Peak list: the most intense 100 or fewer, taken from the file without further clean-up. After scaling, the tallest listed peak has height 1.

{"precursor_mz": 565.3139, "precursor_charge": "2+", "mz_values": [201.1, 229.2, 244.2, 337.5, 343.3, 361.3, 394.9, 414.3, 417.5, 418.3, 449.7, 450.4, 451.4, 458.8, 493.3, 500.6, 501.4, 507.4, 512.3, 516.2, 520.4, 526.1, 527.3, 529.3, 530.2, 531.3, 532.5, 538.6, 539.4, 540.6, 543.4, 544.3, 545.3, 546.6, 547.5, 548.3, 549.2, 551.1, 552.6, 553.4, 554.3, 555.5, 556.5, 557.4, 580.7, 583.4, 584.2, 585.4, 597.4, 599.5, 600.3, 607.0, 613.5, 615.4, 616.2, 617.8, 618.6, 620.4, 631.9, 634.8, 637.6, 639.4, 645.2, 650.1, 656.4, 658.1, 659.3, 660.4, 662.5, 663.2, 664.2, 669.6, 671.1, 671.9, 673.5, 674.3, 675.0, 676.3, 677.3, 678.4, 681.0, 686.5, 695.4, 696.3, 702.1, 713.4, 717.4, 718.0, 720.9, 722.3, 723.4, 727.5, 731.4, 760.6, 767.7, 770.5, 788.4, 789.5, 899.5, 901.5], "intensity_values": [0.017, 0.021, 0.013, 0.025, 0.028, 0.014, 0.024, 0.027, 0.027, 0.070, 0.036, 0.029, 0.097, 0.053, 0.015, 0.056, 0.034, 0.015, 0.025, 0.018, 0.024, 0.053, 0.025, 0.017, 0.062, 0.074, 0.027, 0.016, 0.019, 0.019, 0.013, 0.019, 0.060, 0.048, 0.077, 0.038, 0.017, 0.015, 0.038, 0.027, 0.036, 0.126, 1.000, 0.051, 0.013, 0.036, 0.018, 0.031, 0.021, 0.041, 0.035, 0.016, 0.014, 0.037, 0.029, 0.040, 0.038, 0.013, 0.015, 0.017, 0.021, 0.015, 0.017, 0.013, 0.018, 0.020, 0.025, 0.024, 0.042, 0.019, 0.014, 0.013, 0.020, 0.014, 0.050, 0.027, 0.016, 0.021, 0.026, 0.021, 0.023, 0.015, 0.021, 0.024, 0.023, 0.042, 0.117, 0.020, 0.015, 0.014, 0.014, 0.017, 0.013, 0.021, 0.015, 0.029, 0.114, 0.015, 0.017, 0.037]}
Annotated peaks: b2 229.2 | y7^2 451.4 | y4 545.3 | p-H2O^2 556.5 | b5 585.4 | y5 673.5 | y5 M+1 674.3 | b6-H2O 695.4 | b6-NH3 696.3 | b6 713.4 | y6-H2O 770.5 | y6 788.4 | y6 M+1 789.5 | y7 901.5
Rank 1: EVLDKQIER
Assignment confidence: very strong
Runners-up: -
Modifications: none; Chemical formula: C48H84N14O17; Share of listed intensity explained: 39%; Backbone bonds with an ion: 5 of 8; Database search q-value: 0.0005; Stretches of unproven order: E1-V2, I7-R9

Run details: In terms of species, the sample is from Magallana gigas. Experimental condition: material: gill mitochondria; extract: phosphoprotein-enriched mitochondrial proteins. Digestion: trypsin. Fragment masses are of low resolution, good to about 0.5 m/z.